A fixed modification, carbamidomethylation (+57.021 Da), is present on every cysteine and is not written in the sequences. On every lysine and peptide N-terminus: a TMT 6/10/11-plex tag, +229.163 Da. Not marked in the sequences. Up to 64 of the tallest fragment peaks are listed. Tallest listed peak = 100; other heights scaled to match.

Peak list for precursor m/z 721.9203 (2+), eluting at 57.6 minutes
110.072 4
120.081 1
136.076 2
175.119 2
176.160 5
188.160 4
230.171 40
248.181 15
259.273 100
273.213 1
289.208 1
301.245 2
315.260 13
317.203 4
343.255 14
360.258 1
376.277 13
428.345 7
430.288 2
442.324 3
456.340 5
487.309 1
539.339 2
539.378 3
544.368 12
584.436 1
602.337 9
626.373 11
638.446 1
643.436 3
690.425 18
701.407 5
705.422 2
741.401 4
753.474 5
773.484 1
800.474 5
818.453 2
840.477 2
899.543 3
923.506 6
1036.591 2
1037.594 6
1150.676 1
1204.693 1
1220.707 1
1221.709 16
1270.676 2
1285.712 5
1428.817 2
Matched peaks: 230.17 whole tag | 343.26 b1 | 315.26 a1 | 376.28 y1 | 626.37 y3 | 428.35 a2 | 923.51 y6-CH4SO | 456.34 b2 | 753.47 b5-CH4SO | 741.40 y4 | 539.38 b3-CH4SO | 840.48 y5 | 136.08 imm. Y | 1036.59 y7-CH4SO | 539.34 y2 | 638.45 b4-CH4SO
Candidates, best first: {"IIM[+15.9949]VDSYK": "85%", "LIM[+15.9949]VDSYK": "10%"}
I/L variants: identical fragment masses.
PTMs: oxidation on M3
Monoisotopic mass: 1441.8256 Da
Matched intensity: 35%
Backbone bonds with an ion: 7 of 7
From protein: Surfactin synthase subunit 3 (srfAC, Q08787)
Taxon: Bacillus subtilis
Order taken from the database: none

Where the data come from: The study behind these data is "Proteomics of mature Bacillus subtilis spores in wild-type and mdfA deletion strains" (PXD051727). The sample under study is from Bacillus subtilis PY79. Recorded for this sample: strain: PY79; material: mature spores; extract: high pH reversed-phase peptide fraction; fraction: 5. Proteolysis: trypsin. Source instrument: Orbitrap Fusion.